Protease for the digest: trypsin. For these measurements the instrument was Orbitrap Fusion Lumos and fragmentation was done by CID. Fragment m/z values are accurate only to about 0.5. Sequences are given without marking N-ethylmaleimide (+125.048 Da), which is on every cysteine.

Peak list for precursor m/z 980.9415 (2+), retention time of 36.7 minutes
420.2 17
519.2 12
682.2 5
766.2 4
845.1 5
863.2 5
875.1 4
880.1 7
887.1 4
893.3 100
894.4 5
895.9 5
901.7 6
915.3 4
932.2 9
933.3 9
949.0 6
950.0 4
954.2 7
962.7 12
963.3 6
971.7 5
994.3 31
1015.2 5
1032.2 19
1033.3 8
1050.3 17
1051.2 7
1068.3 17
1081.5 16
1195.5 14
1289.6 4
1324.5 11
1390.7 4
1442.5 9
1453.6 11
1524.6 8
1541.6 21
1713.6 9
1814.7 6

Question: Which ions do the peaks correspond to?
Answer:
* 420.2 = y4
* 519.2 = y5 +V
* 682.2 = y6 +Y
* 893.3 = y8 +PN
* 994.3 = y9 +T
* 1081.5 = y10 +S
* 1195.5 = y11 +N
* 1324.5 = y12 +E
* 1453.6 = y13 +E
* 895.9 = y16++ +SSY
* 766.2 = b7
* 1068.3 = b10 +NST
* 1442.5 = b13 +PNY
* 1541.6 = b14 +V
* 1713.6 = b16 +GD
* 1814.7 = b17 +T
* 863.2 = b8-NH3
* 1050.3 = b10-H2O
* 1524.6 = b14-NH3
* 971.7 = precursor-H2O++
* 894.4 = y8 isotope
* 1051.2 = b10-H2O isotope

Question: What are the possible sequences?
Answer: {"GLSSYEENSTPNYVGDTK": 0.99}

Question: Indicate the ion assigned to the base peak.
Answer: Ion: y8. m/z: 893.3. Corresponds to the last 8 residues (PNYVGDTK), charge 1+.

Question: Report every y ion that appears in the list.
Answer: y4, y5, y6, y8, y9, y10, y11, y12, y13 and y16.